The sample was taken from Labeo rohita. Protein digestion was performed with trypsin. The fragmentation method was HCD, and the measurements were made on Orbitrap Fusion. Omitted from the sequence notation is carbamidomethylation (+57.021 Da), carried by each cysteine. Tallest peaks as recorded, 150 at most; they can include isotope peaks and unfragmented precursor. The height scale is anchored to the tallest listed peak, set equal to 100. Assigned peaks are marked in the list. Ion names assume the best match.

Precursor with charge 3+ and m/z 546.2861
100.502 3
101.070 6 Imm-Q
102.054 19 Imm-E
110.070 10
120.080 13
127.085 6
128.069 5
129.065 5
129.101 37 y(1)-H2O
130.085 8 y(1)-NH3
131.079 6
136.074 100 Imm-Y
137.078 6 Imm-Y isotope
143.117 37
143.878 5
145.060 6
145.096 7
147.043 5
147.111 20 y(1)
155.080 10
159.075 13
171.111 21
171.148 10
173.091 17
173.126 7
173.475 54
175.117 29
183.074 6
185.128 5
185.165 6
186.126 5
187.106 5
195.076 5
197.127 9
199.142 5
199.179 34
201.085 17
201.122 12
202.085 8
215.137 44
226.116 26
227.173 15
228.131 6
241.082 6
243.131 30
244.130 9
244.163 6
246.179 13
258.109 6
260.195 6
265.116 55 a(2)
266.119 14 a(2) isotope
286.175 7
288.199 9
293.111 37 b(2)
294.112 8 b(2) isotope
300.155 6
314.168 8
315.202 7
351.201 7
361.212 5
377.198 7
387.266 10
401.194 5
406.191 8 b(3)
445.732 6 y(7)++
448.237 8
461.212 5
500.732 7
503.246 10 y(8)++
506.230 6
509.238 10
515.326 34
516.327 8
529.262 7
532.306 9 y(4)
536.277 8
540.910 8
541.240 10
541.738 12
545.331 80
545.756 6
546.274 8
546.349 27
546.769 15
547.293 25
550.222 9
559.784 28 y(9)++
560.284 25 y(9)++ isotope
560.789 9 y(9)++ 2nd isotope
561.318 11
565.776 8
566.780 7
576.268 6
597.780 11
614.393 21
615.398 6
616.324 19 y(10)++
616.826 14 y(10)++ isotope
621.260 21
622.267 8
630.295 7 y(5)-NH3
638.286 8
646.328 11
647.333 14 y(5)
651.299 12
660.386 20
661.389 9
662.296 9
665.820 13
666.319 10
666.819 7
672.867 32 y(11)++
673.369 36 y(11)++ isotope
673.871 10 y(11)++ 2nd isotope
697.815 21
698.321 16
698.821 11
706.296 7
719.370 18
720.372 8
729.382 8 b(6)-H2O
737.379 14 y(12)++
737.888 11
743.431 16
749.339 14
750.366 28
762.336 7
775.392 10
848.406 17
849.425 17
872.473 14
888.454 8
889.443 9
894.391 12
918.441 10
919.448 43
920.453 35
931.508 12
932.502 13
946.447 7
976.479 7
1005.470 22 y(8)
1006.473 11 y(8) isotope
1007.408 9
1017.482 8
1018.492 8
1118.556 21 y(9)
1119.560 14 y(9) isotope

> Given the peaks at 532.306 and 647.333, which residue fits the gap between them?
A gap of 115.027 fits aspartate (D), residue mass 115.027.

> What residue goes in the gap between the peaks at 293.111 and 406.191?
Delta = 113.080; match: leucine or isoleucine (L/I) (residue mass 113.084).

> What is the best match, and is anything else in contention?
YELIIDDKDKQEK [confident]